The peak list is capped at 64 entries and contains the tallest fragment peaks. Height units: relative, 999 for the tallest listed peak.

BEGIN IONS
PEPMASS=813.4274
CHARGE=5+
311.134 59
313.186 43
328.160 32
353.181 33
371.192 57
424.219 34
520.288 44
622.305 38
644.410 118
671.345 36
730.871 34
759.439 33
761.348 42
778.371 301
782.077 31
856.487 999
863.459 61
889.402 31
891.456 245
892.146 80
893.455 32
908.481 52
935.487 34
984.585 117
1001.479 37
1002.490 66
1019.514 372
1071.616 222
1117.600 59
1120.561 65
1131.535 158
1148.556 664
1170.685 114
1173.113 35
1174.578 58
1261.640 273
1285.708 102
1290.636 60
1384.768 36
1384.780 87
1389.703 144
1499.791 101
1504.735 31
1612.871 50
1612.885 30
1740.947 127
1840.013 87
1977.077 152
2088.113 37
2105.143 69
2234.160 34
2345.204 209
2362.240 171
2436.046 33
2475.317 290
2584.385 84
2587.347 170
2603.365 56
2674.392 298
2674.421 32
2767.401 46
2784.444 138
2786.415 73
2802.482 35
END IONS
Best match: (+26.02)-KLHDEEIQELQAQIQEQHVQIDVDVSKPDLTAALR
Probability: 90%
Other contenders: -
Modified residues: an acetaldehyde adduct on the N-terminus; Monoisotopic mass: 4062.1022 Da; Protein: Vimentin (Vim, P31000); Protein positions: 236-270; Taxon: Rattus norvegicus; Measured neutral mass: 4062.101 Da; Order taken from the database: K1-D4, L30-R35
Peak annotations: 644.410: y6, 759.439: y7, 856.487: y8, 984.585: y9, 1071.616: y10, 1170.685: y11, 1285.708: y12, 1384.780: y13, 1499.791: y14, 1612.885: y15, 1740.947: y16, 1840.013: y17, 1977.077: y18, 2105.143: y19, 2234.160: y20, 1117.600: y20(2+), 2362.240: y21, 2475.317: y22, 2603.365: y23, 2674.421: y24, 892.146: y24(3+), 2802.482: y25, 520.288: b4, 778.371: b6, 891.456: b7, 1019.514: b8, 1148.556: b9, 1261.640: b10, 1389.703: b11, 730.871: b12(2+), 2088.113: y19-17, 2345.204: y21-17, 1173.113: y21-17(2+), 2784.444: y25-18, 761.348: b6-17, 1002.490: b8-17, 1131.535: b9-17, 863.459: a7, 1120.561: a9, 313.186: internal LQA, 328.160: internal QAQ, 353.181: internal EIQ-18, 371.192: internal EIQ

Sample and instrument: The biological source of the sample is Rattus norvegicus. Conditions of this sample: material: bone marrow mesenchymal stem cells (lysate); pull-down: IgG control; extract: immunoprecipitate. The protein sample was treated with trypsin for digestion. The instrument used was Q Exactive. The peak lists were processed by MaxQuant, which moves fragments of known charge to their 1+ m/z.